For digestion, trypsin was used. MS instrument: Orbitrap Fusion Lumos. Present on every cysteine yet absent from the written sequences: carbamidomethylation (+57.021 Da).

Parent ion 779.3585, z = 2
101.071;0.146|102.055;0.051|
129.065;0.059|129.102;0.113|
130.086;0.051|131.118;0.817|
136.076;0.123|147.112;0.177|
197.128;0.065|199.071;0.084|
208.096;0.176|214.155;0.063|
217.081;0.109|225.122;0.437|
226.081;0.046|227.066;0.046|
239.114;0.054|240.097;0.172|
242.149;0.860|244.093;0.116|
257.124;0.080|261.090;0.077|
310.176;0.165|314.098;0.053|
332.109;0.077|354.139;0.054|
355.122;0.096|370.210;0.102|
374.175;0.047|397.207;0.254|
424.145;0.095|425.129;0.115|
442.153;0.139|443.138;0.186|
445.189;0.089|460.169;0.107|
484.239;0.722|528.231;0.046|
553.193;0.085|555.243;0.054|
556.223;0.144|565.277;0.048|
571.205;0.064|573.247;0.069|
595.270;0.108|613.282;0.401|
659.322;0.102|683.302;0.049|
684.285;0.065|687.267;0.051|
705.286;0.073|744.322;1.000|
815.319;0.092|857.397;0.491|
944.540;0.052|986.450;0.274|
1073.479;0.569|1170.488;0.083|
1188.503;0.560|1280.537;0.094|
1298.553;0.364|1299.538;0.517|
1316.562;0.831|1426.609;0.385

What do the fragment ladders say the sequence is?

The precursor ion at m/z 779.3585 carries charge 2+, so its neutral mass is 1556.702 Da.

In the y series, reading runs from the C-terminus and begins at water plus a proton (19.018):
y1 147.112: +128.094 = K
y2 310.176: +163.064 = Y
y3 397.207: +87.031 = S
y4 484.239: +87.032 = S
y5 613.282: +129.043 = E
y6 744.322: +131.040 = M
y7 857.397: +113.075 = L/I
y8 986.450: +129.053 = E
y9 1073.479: +87.029 = S
y10 1188.503: +115.024 = D
y11 1316.562: +128.059 = Q
MH+ minus the last y ion: 241.15 = perhaps L/I + Q (order unknown)

b series, reading in from the N-terminus, initial value a proton (1.007):
b2 242.149: +241.142 = perhaps L/I + Q (order unknown)
b3 370.210: +128.061 = Q

Partial sequence: <241.142>QDSELMESSYK. L stands for leucine or isoleucine, which have the same mass.

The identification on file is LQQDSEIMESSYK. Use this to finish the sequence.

LQ accounts for the 241.142 gap (calc. 241.143).
The whole peptide comes to 1556.703 Da, against 1556.702 measured.

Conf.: secure
Marked peaks:
147.11 → y1
310.18 → y2
397.21 → y3
484.24 → y4
613.28 → y5
744.32 → y6
857.40 → y7
986.45 → y8
1073.48 → y9
1188.50 → y10
1316.56 → y11
242.15 → b2
370.21 → b3
129.10 → y1-H2O
130.09 → y1-NH3
595.27 → y5-H2O
1170.49 → y10-H2O
1298.55 → y11-H2O
1299.54 → y11-NH3
1426.61 → y12-H2O
225.12 → b2-NH3
555.24 → b5-NH3
683.30 → b6-H2O
684.29 → b6-NH3
214.16 → a2
199.07 → int SE-H2O
217.08 → int SE
244.09 → int QD
257.12 → int QQ
261.09 → int ME
314.10 → int DSE-H2O
332.11 → int DSE
374.18 → int EIM
445.19 → int DSEI
460.17 → int QDSE
101.07 → imm(Q)
102.06 → imm(E)
136.08 → imm(Y)